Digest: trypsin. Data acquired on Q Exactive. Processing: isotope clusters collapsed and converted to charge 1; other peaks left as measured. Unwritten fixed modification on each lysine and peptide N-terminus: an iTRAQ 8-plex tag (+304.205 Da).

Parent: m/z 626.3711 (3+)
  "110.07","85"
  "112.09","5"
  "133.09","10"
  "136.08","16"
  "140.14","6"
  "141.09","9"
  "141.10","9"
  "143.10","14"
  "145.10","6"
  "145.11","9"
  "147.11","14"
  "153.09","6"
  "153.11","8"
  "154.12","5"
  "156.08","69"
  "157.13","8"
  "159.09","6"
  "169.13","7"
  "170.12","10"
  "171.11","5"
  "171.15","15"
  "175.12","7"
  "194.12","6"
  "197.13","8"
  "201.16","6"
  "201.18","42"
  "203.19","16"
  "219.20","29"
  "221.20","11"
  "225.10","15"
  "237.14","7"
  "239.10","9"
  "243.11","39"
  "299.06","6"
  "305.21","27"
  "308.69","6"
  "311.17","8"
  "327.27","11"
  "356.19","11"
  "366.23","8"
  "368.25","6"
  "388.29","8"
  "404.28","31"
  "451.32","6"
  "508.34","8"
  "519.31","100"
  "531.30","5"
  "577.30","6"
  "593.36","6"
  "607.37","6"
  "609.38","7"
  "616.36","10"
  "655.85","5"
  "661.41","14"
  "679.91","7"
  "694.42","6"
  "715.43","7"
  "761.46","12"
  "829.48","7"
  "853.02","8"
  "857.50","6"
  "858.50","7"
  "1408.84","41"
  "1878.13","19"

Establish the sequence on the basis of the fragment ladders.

The precursor m/z of 626.3711 at charge 3+ translates to a neutral mass of 1876.091 Da.

y ladder as read from the C-terminus, with water plus a proton (19.018) as the base:
y1 156.08: +137.06 = H
y2 243.11: +87.03 = S
y3 356.19: +113.08 = L/I
Intact peptide (MH+) less the final y ion: 1520.91 = a stretch that the mass alone does not identify

b series, read from the N-terminus, starting from a proton (1.007):
b1 404.28: +403.27 = V with the terminal +304.21
b2 519.31: +115.03 = D
b3 616.36: +97.05 = P
b4 715.43: +99.07 = V
b5 829.48: +114.05 = N
b7 1408.84: +579.36 = a mass that would fit F + K(+304.21)

Given the precursor mass, the b ion at 1408.84 and the y ion at 356.19 break bonds that are 113.08 apart: L/I

The steps fix VDPVN(579.36 Da)LLSH, where a mass stands for residues that they leave open. Each L may be isoleucine.

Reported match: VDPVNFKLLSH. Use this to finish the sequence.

FK[iTRAQ8plex] accounts for the 579.36 gap (calc. 579.369).
Total: 1876.103 Da calculated, 1876.091 Da from the precursor.

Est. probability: 99%
Identified fragments: 156.08 y1; 243.11 y2; 356.19 y3; 679.91 y9++; 404.28 b1; 519.31 b2; 616.36 b3; 715.43 b4; 829.48 b5; 1408.84 b7; 761.46 b8++; 225.10 y2-H2O; 853.02 b10-NH3++; 169.13 internal-PV-CO; 197.13 internal-PV; 311.17 internal-PVN; 694.42 internal-NFK; 110.07 imm H; 305.21 tag ion